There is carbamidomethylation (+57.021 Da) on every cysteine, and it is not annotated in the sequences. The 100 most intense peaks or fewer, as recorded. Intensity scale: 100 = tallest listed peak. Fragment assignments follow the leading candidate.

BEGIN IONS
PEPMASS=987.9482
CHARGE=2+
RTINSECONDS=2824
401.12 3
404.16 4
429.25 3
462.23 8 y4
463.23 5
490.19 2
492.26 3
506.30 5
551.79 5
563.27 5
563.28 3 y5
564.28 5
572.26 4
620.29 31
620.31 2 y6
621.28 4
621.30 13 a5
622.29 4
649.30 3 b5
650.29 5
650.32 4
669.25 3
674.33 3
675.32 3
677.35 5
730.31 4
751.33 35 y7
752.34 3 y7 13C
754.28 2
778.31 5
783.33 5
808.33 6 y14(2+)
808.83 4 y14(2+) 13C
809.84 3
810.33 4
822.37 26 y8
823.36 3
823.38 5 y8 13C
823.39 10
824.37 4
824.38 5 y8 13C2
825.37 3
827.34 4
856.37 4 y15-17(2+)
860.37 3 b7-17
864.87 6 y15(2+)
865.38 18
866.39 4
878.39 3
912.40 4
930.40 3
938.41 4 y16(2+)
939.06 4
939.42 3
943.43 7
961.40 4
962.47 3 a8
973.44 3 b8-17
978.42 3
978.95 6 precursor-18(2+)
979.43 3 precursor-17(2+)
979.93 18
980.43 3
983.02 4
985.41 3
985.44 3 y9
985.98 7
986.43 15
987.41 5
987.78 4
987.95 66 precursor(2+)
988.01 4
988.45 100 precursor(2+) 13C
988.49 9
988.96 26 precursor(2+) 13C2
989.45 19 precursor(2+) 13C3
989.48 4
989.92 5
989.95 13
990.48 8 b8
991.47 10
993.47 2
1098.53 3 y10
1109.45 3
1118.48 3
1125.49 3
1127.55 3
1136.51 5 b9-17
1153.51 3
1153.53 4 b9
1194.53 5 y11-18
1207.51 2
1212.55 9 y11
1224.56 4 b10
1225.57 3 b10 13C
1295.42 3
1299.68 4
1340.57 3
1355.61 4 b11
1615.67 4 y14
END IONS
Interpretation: VFICENNLYAMGTSAER (0.99)
Precursor mass error: -7.9 ppm; Matched intensity: 55%; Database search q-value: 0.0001; Observed mass: 1973.882 Da; Termini: one end was not made by the enzyme; Residues the ladder does not order: C4-E5, S14-R17

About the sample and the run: Sample details: organism: Macaca fascicularis; material: sperm. For digestion, trypsin was used. Note that the instrument was timsTOF Pro.